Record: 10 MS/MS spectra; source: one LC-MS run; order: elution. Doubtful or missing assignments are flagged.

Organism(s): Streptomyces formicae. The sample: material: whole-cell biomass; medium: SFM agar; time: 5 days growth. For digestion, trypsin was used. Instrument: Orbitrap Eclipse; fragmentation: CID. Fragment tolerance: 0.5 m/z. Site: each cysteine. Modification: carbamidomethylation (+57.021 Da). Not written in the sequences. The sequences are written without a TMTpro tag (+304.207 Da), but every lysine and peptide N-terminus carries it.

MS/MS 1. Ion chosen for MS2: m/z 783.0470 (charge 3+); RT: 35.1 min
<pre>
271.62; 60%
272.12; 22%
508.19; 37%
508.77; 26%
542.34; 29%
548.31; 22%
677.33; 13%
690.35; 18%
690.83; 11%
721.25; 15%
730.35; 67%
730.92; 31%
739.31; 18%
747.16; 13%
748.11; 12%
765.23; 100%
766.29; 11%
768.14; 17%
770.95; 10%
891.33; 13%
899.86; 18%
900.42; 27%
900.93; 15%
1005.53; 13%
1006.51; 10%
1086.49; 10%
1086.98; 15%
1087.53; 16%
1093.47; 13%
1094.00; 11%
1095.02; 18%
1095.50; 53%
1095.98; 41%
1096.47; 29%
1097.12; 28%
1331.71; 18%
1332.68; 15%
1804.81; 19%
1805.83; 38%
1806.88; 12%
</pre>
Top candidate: QDEQVTPNDEQTDPNRR as its M+1 isotope
Posterior probability: 0.90
Calculated monoisotopic mass: 2345.1168 Da
Cleavages seen: 7 of 16
Protein: DUF2637 domain-containing protein (KY5_2568, A0A291Q7T5)
Organism: Streptomyces formicae
Precursor neutral mass: 2346.119 Da (M+1 peak)
Stretches of unproven order: Q1-D2, Q4-T6, P7-D9, Q11-D13, P14-R16
Explained peaks:
271.62	y4^2
508.19	y8^2
542.34	y4
548.31	b2
677.33	b3
730.35	b10^2
900.42	y15^2
1005.53	b6
1006.51	b6+i
1086.98	b16^2
1331.71	b9
1332.68	b9+i
1804.81	b13

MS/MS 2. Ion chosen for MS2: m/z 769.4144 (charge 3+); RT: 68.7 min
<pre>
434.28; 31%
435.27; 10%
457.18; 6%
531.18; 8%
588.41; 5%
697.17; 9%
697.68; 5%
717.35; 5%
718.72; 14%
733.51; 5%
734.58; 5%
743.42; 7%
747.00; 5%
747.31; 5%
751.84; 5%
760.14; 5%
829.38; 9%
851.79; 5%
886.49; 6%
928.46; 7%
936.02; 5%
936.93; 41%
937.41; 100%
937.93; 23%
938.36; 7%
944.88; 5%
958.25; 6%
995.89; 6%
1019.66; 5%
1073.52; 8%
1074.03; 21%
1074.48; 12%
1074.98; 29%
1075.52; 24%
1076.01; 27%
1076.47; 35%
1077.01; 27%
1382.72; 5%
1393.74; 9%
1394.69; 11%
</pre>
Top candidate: no confident match
Precursor neutral mass: 2305.221 Da

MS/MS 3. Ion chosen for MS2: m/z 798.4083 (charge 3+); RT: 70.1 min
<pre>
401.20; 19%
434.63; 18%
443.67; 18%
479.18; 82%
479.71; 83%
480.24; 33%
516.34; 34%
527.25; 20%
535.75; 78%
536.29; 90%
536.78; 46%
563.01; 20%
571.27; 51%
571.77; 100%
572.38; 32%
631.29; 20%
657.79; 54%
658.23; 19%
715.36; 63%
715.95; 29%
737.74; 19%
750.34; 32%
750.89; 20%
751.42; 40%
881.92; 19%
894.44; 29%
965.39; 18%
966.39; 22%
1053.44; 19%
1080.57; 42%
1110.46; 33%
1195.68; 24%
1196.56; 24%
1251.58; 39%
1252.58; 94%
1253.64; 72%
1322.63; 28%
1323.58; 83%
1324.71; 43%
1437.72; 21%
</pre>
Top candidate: AAGSHTGALAGDDAVYDDILR as its M+1 isotope
Posterior probability: 0.99
Calculated monoisotopic mass: 2391.1991 Da
Cleavages seen: 10 of 20
Protein: Acetyl-CoA synthetase (ADP-forming) alpha chain (KY5_6943c, A0A291QJS1)
Organism: Streptomyces formicae
Precursor neutral mass: 2392.203 Da (M+1 peak)
Stretches of unproven order: A1-G7, G11-D12, D13-A14, V15-Y16, L20-R21
Explained peaks:
401.20	y3
443.67	b7^2
479.71	b8^2
516.34	y4
536.29	b9^2
571.77	b10^2
631.29	y5
657.79	b12^2
750.34	b14^2
881.92	b16^2
1053.44	b19^2
1251.58	y11
1322.63	y12

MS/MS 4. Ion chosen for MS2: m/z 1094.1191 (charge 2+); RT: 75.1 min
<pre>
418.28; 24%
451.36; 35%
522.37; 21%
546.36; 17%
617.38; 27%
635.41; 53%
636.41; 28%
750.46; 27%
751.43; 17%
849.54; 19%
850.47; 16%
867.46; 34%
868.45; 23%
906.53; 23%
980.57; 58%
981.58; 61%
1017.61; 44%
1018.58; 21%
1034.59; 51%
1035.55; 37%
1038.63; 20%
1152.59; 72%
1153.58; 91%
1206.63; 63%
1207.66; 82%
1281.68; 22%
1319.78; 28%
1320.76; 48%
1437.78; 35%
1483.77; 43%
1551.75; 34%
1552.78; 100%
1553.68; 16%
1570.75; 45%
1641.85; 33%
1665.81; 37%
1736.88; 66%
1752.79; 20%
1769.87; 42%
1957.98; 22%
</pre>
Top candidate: IQASYIGDQ(+0.98)GVDLAK
Posterior probability: 0.90
Calculated monoisotopic mass: 2186.2080 Da
Cleavages seen: 13 of 14
Protein: ATP-dependent zinc metalloprotease FtsH (ftsH, A0A291QCN8)
Organism: Streptomyces formicae
Precursor neutral mass: 2186.224 Da
Stretches of unproven order: G7-D8
Explained peaks:
418.28	b1
451.36	y1
522.37	y2
546.36	b2
617.38	b3
635.41	y3
636.41	y3+i
750.46	y4
751.43	y4+i
849.54	y5
867.46	b5
868.45	b5+i
906.53	y6
980.57	b6
1035.55	y7
1152.59	b8
1207.66	y9
1281.68	b9
1320.76	y10
1437.78	b11
1483.77	y11
1552.78	b12
1553.68	b12+i
1570.75	y12
1641.85	y13
1665.81	b13
1736.88	b14
1752.79	y14-NH3
1769.87	y14

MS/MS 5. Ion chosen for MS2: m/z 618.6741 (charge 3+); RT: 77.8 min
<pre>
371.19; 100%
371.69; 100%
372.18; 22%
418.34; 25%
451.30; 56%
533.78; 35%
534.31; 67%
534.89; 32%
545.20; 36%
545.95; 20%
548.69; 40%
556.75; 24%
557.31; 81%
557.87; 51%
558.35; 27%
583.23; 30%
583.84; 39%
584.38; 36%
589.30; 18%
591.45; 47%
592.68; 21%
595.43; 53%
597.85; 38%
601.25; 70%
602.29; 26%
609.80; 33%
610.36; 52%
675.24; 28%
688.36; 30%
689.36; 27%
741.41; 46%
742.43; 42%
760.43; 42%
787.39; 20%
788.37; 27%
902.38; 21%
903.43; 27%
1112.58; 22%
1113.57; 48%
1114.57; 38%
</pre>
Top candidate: LHADPLDVGDLVER as its M+1 isotope
Posterior probability: 0.50
Precursor neutral mass: 1853.000 Da (M+1 peak)
Explained peaks:
371.19	b4^2
418.34	b1
533.78	b7^2
556.75	y10^2
583.23	b8^2
688.36	y6
741.41	b4
787.39	y7
902.38	y8
1112.58	y10

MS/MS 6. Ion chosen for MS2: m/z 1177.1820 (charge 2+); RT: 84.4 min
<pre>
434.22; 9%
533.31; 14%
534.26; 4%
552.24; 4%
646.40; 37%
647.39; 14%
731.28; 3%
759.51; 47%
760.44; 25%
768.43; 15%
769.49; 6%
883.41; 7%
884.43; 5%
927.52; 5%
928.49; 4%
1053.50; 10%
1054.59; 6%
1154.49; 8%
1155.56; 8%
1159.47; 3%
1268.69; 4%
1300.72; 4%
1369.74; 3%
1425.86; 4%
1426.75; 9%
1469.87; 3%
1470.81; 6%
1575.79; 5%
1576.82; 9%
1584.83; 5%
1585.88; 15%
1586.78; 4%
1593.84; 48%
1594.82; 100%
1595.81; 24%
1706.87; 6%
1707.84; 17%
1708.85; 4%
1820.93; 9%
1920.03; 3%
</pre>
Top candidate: EVLLPAGTITGIDSETK as its M+1 isotope
Posterior probability: 0.99
Calculated monoisotopic mass: 2351.3445 Da
Cleavages seen: 10 of 16
Protein: PRC domain containing protein (KY5_7998, A0A291QNB0)
Organism: Streptomyces formicae
Precursor neutral mass: 2352.349 Da (M+1 peak)
Stretches of unproven order: P5-A6, G7-I9, G11-I12, S14-E15, T16-K17
Explained peaks:
434.22	b1
533.31	b2
552.24	y2
646.40	b3
647.39	b3+i
759.51	b4
760.44	b4+i
768.43	y4
769.49	y4+i
883.41	y5
884.43	y5+i
927.52	b6
928.49	b6+i
1053.50	y7
1054.59	y7+i
1154.49	y8
1155.56	y8+i
1425.86	y11
1469.87	b12
1575.79	y13-H2O
1576.82	y13-NH3
1584.83	b13
1593.84	y13
1706.87	y14

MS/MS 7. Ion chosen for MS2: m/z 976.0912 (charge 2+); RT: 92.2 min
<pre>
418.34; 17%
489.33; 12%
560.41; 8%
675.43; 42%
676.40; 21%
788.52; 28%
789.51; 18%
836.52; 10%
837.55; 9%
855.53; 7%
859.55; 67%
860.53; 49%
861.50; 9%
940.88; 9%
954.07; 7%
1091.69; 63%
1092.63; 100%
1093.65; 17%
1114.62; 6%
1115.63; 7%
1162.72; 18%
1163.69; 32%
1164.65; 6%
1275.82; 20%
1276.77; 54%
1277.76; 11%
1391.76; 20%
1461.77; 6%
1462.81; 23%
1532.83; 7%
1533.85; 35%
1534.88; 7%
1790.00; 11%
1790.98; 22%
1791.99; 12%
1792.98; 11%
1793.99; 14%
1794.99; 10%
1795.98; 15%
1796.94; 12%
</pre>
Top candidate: LAADLAPGTPVALALPR as its M+1 isotope
Posterior probability: 0.90
Calculated monoisotopic mass: 1949.1634 Da
Cleavages seen: 7 of 16
Protein: Siderophore biosynthesis non-ribosomal peptide synthetase modules (KY5_3423, A0A291Q9R1)
Organism: Streptomyces formicae
Precursor neutral mass: 1950.168 Da (M+1 peak)
Stretches of unproven order: P7-T9, P10-R17
Explained peaks:
418.34	b1
489.33	b2
560.41	b3
675.43	b4
676.40	b4+i
788.52	b5
789.51	b5+i
836.52	y8
859.55	b6
1091.69	y11
1114.62	b9
1162.72	y12
1275.82	y13
1461.77	y15
1532.83	y16

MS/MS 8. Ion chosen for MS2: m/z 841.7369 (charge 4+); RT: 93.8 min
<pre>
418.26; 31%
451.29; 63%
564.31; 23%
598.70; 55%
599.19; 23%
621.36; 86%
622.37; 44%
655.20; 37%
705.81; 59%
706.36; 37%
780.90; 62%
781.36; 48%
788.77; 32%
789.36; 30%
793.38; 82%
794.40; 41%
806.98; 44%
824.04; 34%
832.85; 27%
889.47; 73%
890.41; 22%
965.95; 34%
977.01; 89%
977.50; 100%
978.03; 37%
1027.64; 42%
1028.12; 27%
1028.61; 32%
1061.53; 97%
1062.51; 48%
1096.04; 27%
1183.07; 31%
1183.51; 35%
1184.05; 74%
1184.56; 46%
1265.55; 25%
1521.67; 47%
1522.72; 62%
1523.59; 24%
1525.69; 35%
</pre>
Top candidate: M(+15.99)TTQDVEAITPQTLINIRPVVASIK as its M+1 isotope
Posterior probability: 0.60
Precursor neutral mass: 3362.918 Da (M+1 peak)
Explained peaks:
451.29	y1
564.31	y2
599.19	b8^2
977.50	y15^2
1027.64	y16^2
1096.04	b17^2
1184.05	y19^2

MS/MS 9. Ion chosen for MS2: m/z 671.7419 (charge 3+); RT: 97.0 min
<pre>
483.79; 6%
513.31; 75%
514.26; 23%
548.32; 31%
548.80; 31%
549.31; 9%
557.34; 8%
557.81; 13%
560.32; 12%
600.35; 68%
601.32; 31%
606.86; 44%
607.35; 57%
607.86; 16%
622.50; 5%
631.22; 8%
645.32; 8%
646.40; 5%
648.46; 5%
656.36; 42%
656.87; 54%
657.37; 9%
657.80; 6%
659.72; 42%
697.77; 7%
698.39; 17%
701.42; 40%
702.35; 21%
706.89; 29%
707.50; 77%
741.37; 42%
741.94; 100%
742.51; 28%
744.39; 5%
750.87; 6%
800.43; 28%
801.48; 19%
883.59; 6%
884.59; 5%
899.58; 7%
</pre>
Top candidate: LAALPITEVVTSPLQR as its M+1 isotope
Posterior probability: 0.90
Calculated monoisotopic mass: 2011.2002 Da
Cleavages seen: 7 of 15
Protein: Phosphatase (KY5_1499c, A0A291Q4U6)
Organism: Streptomyces formicae
Precursor neutral mass: 2012.204 Da (M+1 peak)
Stretches of unproven order: L1-A3, L4-I6, T7-E8, P13-R16
Explained peaks:
513.31	y4
514.26	y4+i
548.32	b8-H2O^2
557.81	b8^2
560.32	b3
600.35	y5
601.32	y5+i
607.35	b9^2
656.87	b10^2
701.42	y6
702.35	y6+i
706.89	b11^2
800.43	y7
883.59	b6
899.58	y8

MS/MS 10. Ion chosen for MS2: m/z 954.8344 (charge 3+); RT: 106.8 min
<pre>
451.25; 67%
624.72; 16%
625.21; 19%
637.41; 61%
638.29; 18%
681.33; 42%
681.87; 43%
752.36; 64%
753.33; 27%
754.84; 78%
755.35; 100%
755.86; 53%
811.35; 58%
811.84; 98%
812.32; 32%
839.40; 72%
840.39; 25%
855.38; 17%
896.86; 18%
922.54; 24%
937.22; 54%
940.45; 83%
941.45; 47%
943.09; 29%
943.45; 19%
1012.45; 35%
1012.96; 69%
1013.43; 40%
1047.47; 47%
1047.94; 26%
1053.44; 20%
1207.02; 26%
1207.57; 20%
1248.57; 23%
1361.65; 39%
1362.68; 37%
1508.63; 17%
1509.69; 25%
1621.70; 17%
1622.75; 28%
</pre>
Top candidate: IN(+0.98)EIDGDWLFLSTLTSDGEK
Posterior probability: 0.85
Calculated monoisotopic mass: 2861.4832 Da
Cleavages seen: 11 of 19
Protein: Iron(III) dicitrate transport system, periplasmic iron-binding protein FecB (KY5_3421, A0A291Q9R6)
Organism: Streptomyces formicae
Precursor neutral mass: 2861.481 Da
Stretches of unproven order: I1-W8, G18-E19
Explained peaks:
451.25	y1
624.72	b8^2
637.41	y3
638.29	y3+i
681.33	b9^2
752.36	y4
753.33	y4+i
755.35	b10^2
811.84	b11^2
839.40	y5
840.39	y5+i
855.38	b12^2
922.54	y6-H2O
940.45	y6
941.45	y6+i
1012.96	b15^2
1053.44	y7
1207.02	b19^2
1248.57	b8
1361.65	b9
1362.68	b9+i
1508.63	b10
1621.70	b11